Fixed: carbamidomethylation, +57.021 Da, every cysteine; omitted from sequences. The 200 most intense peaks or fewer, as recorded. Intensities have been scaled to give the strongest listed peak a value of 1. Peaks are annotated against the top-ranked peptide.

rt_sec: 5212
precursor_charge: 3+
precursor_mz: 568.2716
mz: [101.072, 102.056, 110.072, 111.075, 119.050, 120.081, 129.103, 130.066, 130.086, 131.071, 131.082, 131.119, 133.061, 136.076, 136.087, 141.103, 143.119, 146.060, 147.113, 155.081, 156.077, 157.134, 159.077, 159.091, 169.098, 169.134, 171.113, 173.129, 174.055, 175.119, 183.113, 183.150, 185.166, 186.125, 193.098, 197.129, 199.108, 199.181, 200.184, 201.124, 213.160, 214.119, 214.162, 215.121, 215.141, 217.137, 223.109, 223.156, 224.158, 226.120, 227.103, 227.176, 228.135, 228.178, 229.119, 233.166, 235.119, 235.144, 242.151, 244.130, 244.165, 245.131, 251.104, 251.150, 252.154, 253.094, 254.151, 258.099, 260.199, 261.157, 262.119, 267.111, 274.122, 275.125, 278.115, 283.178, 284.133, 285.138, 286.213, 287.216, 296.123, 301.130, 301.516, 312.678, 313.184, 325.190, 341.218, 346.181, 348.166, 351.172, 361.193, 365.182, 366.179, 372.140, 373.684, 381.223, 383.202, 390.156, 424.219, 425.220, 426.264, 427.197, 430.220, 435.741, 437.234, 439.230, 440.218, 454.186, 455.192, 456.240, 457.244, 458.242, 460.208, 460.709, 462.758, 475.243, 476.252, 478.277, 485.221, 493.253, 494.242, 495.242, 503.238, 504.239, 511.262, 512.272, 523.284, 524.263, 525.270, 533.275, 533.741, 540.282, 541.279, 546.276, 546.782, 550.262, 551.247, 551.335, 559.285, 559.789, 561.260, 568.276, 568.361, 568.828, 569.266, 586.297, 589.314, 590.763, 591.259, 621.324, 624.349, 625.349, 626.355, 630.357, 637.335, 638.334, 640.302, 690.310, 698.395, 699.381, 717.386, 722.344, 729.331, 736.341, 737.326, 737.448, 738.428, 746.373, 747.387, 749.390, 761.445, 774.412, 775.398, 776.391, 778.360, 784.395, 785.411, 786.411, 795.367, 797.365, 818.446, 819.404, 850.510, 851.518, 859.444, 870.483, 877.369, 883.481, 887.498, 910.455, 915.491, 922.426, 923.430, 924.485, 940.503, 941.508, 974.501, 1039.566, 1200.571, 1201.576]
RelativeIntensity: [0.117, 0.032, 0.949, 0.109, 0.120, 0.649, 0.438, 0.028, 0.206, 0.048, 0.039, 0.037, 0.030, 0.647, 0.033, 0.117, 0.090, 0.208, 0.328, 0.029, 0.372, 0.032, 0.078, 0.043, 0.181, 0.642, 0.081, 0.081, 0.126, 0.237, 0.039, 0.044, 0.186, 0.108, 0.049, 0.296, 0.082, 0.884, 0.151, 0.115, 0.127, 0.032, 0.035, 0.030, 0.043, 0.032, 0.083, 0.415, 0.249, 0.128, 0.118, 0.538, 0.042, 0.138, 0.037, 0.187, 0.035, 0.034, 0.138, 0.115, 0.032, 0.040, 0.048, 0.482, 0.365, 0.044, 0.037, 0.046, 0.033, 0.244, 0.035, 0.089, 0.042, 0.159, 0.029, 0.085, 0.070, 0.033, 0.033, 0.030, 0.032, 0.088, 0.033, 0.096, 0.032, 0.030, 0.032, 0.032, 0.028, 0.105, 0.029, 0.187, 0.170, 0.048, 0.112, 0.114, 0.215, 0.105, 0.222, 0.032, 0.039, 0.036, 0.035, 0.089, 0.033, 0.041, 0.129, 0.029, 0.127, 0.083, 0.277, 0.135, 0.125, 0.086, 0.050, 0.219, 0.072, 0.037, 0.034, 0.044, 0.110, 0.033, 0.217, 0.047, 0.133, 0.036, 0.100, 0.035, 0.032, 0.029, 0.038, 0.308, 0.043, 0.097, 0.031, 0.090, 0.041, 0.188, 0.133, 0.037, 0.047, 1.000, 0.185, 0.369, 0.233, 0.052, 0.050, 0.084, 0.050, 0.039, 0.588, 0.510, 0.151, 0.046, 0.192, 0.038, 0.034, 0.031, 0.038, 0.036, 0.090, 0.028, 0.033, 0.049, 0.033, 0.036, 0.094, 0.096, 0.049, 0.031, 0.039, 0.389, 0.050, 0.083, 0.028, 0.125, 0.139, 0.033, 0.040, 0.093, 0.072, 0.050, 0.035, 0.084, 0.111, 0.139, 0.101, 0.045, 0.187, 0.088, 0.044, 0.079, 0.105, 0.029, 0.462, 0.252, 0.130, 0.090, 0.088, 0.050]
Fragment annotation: y(1) 147.113, y(2) 261.157, y(2)²⁺ 131.082, y(3) 424.219, y(4) 523.284, y(5) 637.335, y(6) 784.395, y(9) 1200.571, y(12)²⁺ 795.367, b(2) 229.119, b(3) 366.179, b(4) 503.238, b(6) 729.331, b(7)²⁺ 460.208, b(8)²⁺ 533.741, b(9)²⁺ 590.763, b(10)²⁺ 640.302, y(1)-H2O 129.103, y(1)-NH3 130.086, y(2)-NH3 244.130, b(3)-H2O 348.166, b(4)-H2O 485.221, a(2) 201.124, a(4) 475.243, DHH internal 390.156, immonium E 102.056, immonium H 110.072, immonium F 120.081, immonium Y 136.076, immonium W 159.091, immonium H M+1 111.075, y(2)-NH3 M+1 245.131, y(3) M+1 425.220, b(7)²⁺ M+1 460.709, b(4) M+1 504.239, b(9)²⁺ M+1 591.259, y(5) M+1 638.334, y(9) M+1 1201.576
Sequence: LDHHPEW[Trp->Kynurenin]FNVYNK
Estimated probability: 85%
Next best: something else, 15%
Chemical formula: C79H107N21O22

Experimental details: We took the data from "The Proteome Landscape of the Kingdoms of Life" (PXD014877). Recorded for this sample: organism: Gallus gallus; fraction: high-pH fraction 7. enzyme=trypsin. Measured on Q Exactive (HCD).